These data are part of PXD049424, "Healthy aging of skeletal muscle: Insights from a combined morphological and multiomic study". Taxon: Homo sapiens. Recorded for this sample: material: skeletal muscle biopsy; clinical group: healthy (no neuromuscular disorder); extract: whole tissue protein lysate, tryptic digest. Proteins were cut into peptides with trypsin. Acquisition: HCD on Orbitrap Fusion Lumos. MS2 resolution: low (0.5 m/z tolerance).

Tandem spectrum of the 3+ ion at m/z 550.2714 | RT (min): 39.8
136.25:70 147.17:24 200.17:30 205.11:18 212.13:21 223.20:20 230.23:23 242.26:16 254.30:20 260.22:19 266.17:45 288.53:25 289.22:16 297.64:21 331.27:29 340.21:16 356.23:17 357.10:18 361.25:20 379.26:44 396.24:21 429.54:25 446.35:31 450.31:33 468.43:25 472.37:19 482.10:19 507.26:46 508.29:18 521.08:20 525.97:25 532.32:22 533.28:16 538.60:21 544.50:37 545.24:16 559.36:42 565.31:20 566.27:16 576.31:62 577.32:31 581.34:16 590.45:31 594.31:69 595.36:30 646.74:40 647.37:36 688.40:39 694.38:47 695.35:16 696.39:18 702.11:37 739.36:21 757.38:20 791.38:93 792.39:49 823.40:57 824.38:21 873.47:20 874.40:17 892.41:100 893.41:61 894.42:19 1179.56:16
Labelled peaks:
| m/z | ion |
|---|---|
| 147.17 | y1 |
| 260.22 | y2 |
| 331.27 | y3 |
| 446.35 | y4 |
| 559.36 | y5 |
| 688.40 | y6 |
| 791.38 | y7 |
| 396.24 | y7^2+ |
| 892.41 | y8 |
| 266.17 | b2 |
| 379.26 | b3 |
| 507.26 | b4 |
| 254.30 | b4^2+ |
| 594.31 | b5 |
| 297.64 | b5^2+ |
| 757.38 | b6 |
| 242.26 | y2-H2O |
| 361.25 | b3-H2O |
| 576.31 | b5-H2O |
| 739.36 | b6-H2O |
| 472.37 | b8-H2O^2+ |
| 544.50 | precursor-H2O^3+ |
| 136.25 | imm. Y |
| 508.29 | b4 isotope |
| 577.32 | b5-H2O isotope |
| 595.36 | b5 isotope |
| 792.39 | y7 isotope |
| 893.41 | y8 isotope |
Shortlist:
  HQIQSYTCEIDALK (very strong, 99%)
Modified residues: none | Calculated monoisotopic mass: 1647.7927 Da | Explained intensity: 56% | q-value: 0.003 | From protein: Desmin (DES, P17661) | Position in protein: 326-339 | Taxon: Homo sapiens | Order not shown by the fragments: H1-Q2